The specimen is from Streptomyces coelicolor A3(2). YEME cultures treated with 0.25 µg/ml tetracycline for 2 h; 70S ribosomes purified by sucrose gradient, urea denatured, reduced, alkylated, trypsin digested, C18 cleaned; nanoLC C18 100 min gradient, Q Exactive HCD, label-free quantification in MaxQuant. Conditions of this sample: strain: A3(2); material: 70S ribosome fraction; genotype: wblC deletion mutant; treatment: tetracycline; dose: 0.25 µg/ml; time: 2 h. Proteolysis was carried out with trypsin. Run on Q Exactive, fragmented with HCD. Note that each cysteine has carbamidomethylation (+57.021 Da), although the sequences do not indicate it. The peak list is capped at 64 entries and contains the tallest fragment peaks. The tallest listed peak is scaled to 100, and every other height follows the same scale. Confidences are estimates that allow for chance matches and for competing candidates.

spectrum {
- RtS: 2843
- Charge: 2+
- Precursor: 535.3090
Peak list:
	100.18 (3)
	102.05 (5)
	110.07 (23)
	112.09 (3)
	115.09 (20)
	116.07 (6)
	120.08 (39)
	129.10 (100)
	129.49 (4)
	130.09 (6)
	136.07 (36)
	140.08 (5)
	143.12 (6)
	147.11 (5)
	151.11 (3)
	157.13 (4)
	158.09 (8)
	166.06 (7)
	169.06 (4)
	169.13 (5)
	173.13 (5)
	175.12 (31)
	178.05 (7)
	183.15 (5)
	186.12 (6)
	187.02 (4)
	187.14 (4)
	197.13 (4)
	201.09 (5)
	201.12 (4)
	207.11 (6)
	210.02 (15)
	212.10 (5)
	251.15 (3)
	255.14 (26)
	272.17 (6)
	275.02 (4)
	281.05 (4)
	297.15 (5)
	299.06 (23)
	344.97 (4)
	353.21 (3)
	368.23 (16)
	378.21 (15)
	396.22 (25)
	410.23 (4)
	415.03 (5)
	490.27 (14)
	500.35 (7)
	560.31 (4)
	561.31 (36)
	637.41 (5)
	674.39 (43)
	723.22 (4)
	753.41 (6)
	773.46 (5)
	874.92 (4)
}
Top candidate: [Gln->pyro-Glu]-QGKVIAAFPR
Estimated confidence: 99%
PTMs: cyclisation to pyroglutamate on the N-terminus
Chemical formula: C50H80N14O12
Calculated mass: 1068.6080 Da
Error: -4.3 ppm
Explained intensity: 42%
From protein: Large ribosomal subunit protein uL24 (rplX, Q9L0C9)
Position in protein: 20-29
Marked peaks:
674.39 y6
120.08 imm. F
561.31 y5
175.12 y1
255.14 y2-NH3
396.22 b4
368.23 a4
378.21 b4-H2O
490.27 y4
158.09 y1-NH3
272.17 y2
297.15 b3
773.46 y7
169.06 b2
112.09 imm. R-NH3